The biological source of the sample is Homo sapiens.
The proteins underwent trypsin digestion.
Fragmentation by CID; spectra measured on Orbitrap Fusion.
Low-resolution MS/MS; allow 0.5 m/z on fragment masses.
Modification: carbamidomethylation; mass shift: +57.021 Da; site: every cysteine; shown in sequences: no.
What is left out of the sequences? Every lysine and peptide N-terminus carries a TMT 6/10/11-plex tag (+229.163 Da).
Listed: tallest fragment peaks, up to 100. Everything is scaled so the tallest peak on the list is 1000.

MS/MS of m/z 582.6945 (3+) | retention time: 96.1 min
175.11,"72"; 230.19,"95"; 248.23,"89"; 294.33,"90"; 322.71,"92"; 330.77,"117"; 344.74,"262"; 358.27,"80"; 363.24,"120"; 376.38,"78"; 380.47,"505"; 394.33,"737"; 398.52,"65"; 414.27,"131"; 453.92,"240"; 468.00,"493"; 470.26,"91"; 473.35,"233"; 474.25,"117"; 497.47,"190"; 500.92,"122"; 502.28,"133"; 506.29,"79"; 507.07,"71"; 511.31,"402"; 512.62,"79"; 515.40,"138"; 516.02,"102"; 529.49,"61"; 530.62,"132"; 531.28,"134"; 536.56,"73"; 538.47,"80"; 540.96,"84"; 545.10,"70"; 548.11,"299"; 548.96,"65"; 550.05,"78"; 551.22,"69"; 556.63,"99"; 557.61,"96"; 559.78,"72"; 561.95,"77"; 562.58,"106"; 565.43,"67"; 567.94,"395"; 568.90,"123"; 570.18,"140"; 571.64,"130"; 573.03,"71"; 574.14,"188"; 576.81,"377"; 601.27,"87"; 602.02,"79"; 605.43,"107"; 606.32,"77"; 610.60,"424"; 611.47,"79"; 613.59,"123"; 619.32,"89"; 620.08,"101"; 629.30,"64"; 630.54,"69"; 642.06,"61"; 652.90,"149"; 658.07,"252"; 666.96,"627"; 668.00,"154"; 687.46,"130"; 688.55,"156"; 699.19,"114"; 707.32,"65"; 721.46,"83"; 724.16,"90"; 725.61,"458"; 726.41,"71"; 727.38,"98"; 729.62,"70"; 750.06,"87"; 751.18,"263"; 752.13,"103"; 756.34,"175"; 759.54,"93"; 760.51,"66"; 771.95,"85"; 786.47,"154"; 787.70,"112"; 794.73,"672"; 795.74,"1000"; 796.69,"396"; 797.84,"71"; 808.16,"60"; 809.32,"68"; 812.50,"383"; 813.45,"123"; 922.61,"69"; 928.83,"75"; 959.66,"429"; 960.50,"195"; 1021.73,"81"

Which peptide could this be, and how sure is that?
{"KTVFSPTLPAAR": "secure"}

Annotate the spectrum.
175.11 = y(1), 414.27 = y(4), 725.61 = y(7), 363.24 = y(7)^2+, 812.50 = y(8), 959.66 = y(9), 294.33 = b(1)^2+, 688.55 = b(2), 394.33 = b(3)^2+, 468.00 = b(4)^2+, 1021.73 = b(5), 511.31 = b(5)^2+, 610.60 = b(7)^2+, 666.96 = b(8)^2+, 751.18 = b(10)^2+, 786.47 = b(11)^2+, 759.54 = a(3), 576.81 = prec-H2O^3+, 726.41 = y(7) M+1, 813.45 = y(8) M+1, 960.50 = y(9) M+1

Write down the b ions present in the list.
b1, b2, b3, b4, b5, b7, b8, b10 and b11.

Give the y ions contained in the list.
y1, y4, y7, y8 and y9.